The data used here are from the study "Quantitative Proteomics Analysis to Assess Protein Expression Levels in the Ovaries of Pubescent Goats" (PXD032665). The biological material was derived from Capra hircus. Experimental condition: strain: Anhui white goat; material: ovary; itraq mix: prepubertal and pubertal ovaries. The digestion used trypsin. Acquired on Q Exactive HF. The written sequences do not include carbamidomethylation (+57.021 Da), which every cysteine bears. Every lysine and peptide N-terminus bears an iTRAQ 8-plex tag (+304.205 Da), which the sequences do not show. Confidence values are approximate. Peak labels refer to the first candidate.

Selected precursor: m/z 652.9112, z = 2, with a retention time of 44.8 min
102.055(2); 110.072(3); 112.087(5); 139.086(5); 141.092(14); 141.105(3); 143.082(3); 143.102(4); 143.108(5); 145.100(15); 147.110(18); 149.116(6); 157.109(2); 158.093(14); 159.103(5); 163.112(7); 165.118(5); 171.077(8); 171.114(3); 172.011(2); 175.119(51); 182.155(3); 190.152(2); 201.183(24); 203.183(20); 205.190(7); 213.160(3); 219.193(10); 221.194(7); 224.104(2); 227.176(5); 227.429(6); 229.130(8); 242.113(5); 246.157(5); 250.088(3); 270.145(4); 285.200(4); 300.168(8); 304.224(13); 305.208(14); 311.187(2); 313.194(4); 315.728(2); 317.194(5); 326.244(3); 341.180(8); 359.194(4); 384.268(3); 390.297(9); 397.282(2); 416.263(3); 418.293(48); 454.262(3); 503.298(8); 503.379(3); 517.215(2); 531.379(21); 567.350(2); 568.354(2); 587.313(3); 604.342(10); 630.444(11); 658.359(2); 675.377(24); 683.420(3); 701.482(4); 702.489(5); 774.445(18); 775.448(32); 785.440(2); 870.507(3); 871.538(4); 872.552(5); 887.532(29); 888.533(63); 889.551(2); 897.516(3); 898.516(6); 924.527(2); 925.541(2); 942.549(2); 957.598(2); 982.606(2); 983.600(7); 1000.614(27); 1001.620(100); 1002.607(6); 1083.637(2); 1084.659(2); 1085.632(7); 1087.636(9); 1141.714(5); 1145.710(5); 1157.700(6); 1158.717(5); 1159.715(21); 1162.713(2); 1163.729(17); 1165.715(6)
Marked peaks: y1 (175.119) | b1 (418.293) | y9 (887.532) | y7 (675.377) | b2 (531.379) | y8 (774.445) | y1-17 (158.093) | b3 (630.444) | y6 (604.342) | a1 (390.297) | y3-17 (300.168) | y2-17 (229.130) | y5 (503.298) | y2 (246.157) | Imm-R-17 (112.087) | y3 (317.194) | b6-18 (871.538) | b4 (701.482) | internal VATS (359.194) | a2 (503.379) | y4 (416.263) | y9-17 (870.507) | y6-17 (587.313) | y1-18 (157.109) | b6 (889.551) | y7-17 (658.359)
Proposed sequence: LLVATSVAAR
Confidence: 99%
Molecular formula: C51[13C]7H105N16[15N]O16 | Matched intensity: 32% | Bonds covered: 9 of 9 | Protein match: Probable ATP-dependent RNA helicase DDX46 (DDX46, A0A452G5M9) | Protein positions: 672-681